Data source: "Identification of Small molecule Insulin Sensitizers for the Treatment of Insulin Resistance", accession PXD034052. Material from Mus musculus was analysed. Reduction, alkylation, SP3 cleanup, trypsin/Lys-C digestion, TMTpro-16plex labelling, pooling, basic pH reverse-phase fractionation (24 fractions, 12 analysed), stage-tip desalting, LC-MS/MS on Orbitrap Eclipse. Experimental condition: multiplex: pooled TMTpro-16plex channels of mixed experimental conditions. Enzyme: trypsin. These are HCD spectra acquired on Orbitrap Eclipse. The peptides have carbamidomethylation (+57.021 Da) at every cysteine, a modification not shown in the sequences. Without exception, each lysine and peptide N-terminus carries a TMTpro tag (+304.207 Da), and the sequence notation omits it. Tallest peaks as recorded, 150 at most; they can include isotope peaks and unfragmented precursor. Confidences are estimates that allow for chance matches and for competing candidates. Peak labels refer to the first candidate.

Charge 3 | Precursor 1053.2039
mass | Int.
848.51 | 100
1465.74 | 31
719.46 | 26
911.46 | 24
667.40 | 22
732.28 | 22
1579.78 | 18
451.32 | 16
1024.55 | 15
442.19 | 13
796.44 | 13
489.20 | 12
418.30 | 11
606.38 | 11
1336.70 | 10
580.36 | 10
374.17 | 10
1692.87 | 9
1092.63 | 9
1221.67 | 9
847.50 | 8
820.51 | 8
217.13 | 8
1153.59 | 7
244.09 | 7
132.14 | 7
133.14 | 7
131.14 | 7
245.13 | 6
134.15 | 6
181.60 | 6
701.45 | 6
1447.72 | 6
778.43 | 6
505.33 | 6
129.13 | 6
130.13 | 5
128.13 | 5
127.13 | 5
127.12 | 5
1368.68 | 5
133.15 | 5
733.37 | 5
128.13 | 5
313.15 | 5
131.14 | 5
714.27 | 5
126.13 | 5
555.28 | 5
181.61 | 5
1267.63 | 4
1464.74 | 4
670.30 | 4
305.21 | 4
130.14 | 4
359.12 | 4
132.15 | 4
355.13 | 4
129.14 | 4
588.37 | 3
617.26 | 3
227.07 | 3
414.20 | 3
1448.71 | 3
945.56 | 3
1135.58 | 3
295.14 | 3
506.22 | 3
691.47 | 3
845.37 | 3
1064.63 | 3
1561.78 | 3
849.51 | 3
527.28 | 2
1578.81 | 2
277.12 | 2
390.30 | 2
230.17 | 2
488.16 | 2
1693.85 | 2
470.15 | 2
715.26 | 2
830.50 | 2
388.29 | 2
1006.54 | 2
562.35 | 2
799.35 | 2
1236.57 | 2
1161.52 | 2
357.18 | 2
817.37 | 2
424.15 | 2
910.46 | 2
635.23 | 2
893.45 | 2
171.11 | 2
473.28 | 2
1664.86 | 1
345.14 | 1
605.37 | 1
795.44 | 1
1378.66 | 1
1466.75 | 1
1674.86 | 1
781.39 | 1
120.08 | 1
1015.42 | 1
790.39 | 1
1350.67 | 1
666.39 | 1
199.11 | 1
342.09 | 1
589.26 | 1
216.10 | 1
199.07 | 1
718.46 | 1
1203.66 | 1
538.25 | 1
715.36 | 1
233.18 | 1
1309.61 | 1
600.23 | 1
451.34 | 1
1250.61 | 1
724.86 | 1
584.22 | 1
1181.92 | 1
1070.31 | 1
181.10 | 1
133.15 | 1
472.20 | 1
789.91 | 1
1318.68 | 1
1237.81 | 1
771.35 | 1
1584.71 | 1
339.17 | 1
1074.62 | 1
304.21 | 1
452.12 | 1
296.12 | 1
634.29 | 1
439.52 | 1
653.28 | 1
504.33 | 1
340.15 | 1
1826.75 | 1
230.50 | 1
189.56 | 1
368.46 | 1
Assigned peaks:
- y1+ +K, 451.32
- y2+ +E, 580.36
- y3+ +S, 667.40
- y4+ +E, 796.44
- y5+ +D, 911.46
- y6+ +L, 1024.55
- y7+ +E, 1153.59
- y8+ +N, 1267.63
- y9+ +T, 1368.68
- y10+ +P, 1465.74
- y10++, 733.37
- y11+ +L, 1578.81
- y11++, 789.91
- b1+ +L, 418.30
- b2+ +S, 505.33
- b3+ +T, 606.38
- b4+ +L, 719.46
- b5+ +E, 848.51
- b6+ +P, 945.56
- b7+ +F, 1092.63
- b8+ +E, 1221.67
- b9+ +D, 1336.70
- b10+ +Q, 1464.74
- b11+ +D, 1579.78
- b12+ +L, 1692.87
- y2-H2O+, 562.35
- y4-H2O+, 778.43
- y5-H2O+, 893.45
- y6-H2O+, 1006.54
- y7-H2O+, 1135.58
- y8-NH3+, 1250.61
- y9-H2O+, 1350.67
- y10-NH3++, 724.86
- y11-NH3++, 781.39
- b3-H2O+, 588.37
- b4-H2O+, 701.45
- b5-H2O+, 830.50
- b7-H2O+, 1074.62
- b8-H2O+, 1203.66
- b9-H2O+, 1318.68
- b10-NH3+, 1447.72
- b11-H2O+, 1561.78
- b12-H2O+, 1674.86
- a1+, 390.30
- a4+, 691.47
- a5+, 820.51
- a7+, 1064.63
- a12+, 1664.86
- int(PT-CO), 171.11
- int(PT-H2O), 181.10
- int(PT), 199.11
- int(TN), 216.10
- int(PF-CO), 217.13
- int(DQ), 244.09
- int(PF), 245.13
- int(FE), 277.12
- int(PTN-H2O), 295.14
- int(PTN), 313.15
- int(TNE), 345.14
- int(QDL), 357.18
- int(DQD), 359.12
- int(EPF), 374.17
- int(PTNE), 442.19
- int(DQDL), 472.20
- int(EDQD), 488.16
- int(PFED), 489.20
- int(PTNEL), 555.28
- int(PFEDQ), 617.26
- int(PTNELD), 670.30
- int(PFEDQD), 732.28
- immonium F, 120.08
- intact tag, 305.21
- tag reporter, 126.13
- tag reporter, 127.12
- tag reporter, 127.13
- tag reporter, 128.13
- tag reporter, 128.13
- tag reporter, 129.13
- tag reporter, 129.14
- tag reporter, 130.13
- tag reporter, 130.14
- tag reporter, 131.14
- tag reporter, 131.14
- tag reporter, 132.14
- tag reporter, 132.15
- tag reporter, 133.14
- tag reporter, 133.15
- tag reporter, 133.15
- tag reporter, 134.15
- b5+ M+1, 849.51
- y10+ M+1, 1466.75
Peptide matches: {"LSTLEPFEDQDLPTNELDESEK": "almost certain"}
Chemical formula: C125[13C]14H219N27[15N]4O51
Calculated mass: 3156.5847 Da
Precursor error: +1.6 ppm
Explained intensity: 86%
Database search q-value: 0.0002
From protein: Protein LTV1 homolog (Ltv1, Q6NSQ7)
Protein positions: 307-328
Precursor neutral mass: 3156.590 Da